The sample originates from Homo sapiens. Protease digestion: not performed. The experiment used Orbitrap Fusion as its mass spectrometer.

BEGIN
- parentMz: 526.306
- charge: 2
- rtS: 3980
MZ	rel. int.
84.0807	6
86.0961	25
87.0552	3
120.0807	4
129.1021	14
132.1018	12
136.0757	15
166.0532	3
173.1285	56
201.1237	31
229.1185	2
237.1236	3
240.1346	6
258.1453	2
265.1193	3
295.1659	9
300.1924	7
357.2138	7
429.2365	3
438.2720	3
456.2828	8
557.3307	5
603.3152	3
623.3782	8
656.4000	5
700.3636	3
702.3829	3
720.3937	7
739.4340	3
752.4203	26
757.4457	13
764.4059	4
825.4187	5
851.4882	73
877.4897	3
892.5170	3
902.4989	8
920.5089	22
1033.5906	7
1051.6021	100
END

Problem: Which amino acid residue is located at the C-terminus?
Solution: That is leucine or isoleucine (L/I).

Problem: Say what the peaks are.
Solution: 132.1018 [y1], 295.1659 [y2], 623.3782 [y5], 752.4203 [y6], 851.4882 [y7], 201.1237 [b2], 300.1924 [b3], 429.2365 [b4], 557.3307 [b5], 656.4000 [b6], 757.4457 [b7], 920.5089 [b8], 739.4340 [b7-H2O], 902.4989 [b8-H2O], 173.1285 [a2], 892.5170 [a8], 1051.6021 [parent], 229.1185 [VE internal], 237.1236 [TY-CO internal], 240.1346 [EK-H2O internal], 258.1453 [EK internal], 265.1193 [TY internal], 357.2138 [VEK internal], 456.2828 [VEKV internal], 84.0807 [K-NH3 immonium], 86.0961 [L/I immonium], 136.0757 [Y immonium]

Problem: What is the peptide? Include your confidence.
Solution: SLVEKVTYL
Confidence in the match: secure

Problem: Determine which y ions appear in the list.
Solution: y1, y2, y5, y6 and y7.

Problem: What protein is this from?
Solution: Ryanodine receptor 2 (RYR2, Q92736), residues 2031 to 2039.

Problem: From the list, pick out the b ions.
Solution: b2, b3, b4, b5, b6, b7 and b8.